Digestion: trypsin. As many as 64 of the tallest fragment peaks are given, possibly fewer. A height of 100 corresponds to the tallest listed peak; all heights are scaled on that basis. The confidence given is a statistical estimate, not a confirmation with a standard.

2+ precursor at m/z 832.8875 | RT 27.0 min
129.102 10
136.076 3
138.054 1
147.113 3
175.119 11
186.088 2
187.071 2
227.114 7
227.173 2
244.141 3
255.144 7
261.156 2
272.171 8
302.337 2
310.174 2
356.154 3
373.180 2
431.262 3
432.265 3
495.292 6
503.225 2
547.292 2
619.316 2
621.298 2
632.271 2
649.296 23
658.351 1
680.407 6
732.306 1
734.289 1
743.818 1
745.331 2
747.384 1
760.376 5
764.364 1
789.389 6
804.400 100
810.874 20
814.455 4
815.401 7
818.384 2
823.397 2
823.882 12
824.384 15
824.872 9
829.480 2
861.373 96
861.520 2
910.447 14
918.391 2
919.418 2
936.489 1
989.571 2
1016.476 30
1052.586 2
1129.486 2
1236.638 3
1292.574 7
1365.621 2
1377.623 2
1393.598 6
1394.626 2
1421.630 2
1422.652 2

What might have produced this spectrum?
SREFEPDGPNYTPR (99%)

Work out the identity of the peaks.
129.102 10 none
136.076 3 imm Y
138.054 1 none
147.113 3 none
175.119 11 y1
186.088 2 none
187.071 2 none
227.114 7 b2-NH3
227.173 2 none
244.141 3 b2
255.144 7 y2-NH3
261.156 2 none
272.171 8 y2
302.337 2 none
310.174 2 none
356.154 3 b3-NH3
373.180 2 b3
431.262 3 none
432.265 3 none
495.292 6 none
503.225 2 b4-NH3
547.292 2 none
619.316 2 none
621.298 2 a5
632.271 2 b5-NH3
649.296 23 b5
658.351 1 none
680.407 6 none
732.306 1 none
734.289 1 none
743.818 1 none
745.331 2 none
747.384 1 y6
760.376 5 none
764.364 1 none
789.389 6 none
804.400 100 y7
810.874 20 none
814.455 4 none
815.401 7 none
818.384 2 none
823.397 2 none
823.882 12 precursor-H2O²⁺
824.384 15 precursor-NH3²⁺
824.872 9 none
829.480 2 none
861.373 96 b7
861.520 2 none
910.447 14 none
918.391 2 b8
919.418 2 y8
936.489 1 none
989.571 2 none
1016.476 30 y9
1052.586 2 none
1129.486 2 b10
1236.638 3 none
1292.574 7 b11
1365.621 2 none
1377.623 2 none
1393.598 6 b12
1394.626 2 none
1421.630 2 y12
1422.652 2 none

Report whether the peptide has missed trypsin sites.
1 found, after R2.

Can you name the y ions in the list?
y1, y2, y6, y7, y8, y9 and y12.

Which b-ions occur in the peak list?
b2, b3, b5, b7, b8, b10, b11 and b12.

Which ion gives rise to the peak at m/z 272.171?
m/z 272.171 is y2: the last 2 residues (PR), charge 1+.